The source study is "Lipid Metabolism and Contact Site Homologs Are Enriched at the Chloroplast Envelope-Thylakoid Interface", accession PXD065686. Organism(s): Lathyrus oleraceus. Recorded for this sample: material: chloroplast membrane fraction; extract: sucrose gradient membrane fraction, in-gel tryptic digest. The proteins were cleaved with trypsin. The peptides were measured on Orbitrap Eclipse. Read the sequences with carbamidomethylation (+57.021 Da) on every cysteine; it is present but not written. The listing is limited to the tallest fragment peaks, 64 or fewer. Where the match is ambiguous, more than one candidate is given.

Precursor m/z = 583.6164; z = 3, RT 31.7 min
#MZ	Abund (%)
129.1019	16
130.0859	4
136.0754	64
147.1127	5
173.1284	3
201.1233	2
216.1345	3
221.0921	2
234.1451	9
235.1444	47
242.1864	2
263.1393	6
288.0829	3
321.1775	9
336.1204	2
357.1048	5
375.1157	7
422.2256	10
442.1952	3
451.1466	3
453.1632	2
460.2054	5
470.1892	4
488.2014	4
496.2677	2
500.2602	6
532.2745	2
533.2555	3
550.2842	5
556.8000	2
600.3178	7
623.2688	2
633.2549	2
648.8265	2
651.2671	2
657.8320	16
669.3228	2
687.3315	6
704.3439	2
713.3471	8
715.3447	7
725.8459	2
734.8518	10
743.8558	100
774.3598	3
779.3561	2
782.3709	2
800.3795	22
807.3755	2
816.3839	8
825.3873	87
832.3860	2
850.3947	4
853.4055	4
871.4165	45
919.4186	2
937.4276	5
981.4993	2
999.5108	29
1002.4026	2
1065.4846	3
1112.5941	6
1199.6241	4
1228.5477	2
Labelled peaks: y1 = 147.1127, y2 = 234.1451, y3 = 321.1775, y4 = 422.2256, y5 = 550.2842, y6 = 713.3471, y7 = 800.3795, y8 = 871.4165, y9 = 999.5108, y9^2+ = 500.2602, y10 = 1112.5941, y10^2+ = 556.8000, y11 = 1199.6241, y11^2+ = 600.3178, y12^2+ = 657.8320, y13^2+ = 715.3447, y14^2+ = 743.8558, y15^2+ = 825.3873, b2 = 263.1393, y1-H2O = 129.1019, y1-NH3 = 130.0859, y2-H2O = 216.1345, y5-H2O = 532.2745, y5-NH3 = 533.2555, y7-H2O = 782.3709, y8-H2O = 853.4055, y9-H2O = 981.4993, y12-H2O^2+ = 648.8265, y14-H2O^2+ = 734.8518, y15-H2O^2+ = 816.3839, a2 = 235.1444, SL-CO internal = 173.1284, SL internal = 201.1233, YG internal = 221.0921, LK internal = 242.1864, GDD internal = 288.0829, YGD internal = 336.1204, GDDS internal = 375.1157, YGDD internal = 451.1466, Imm-Y = 136.0754
Match: VYGDDSLKASYQTSSK, 0.99
Formula: C75H117N19O29
Monoisotopic mass: 1747.8265 Da
Precursor mass error: +0.5 ppm
Intensity explained: 89%
Backbone bonds with an ion: 15 of 15
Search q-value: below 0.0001
Protein's organism: Pisum sativum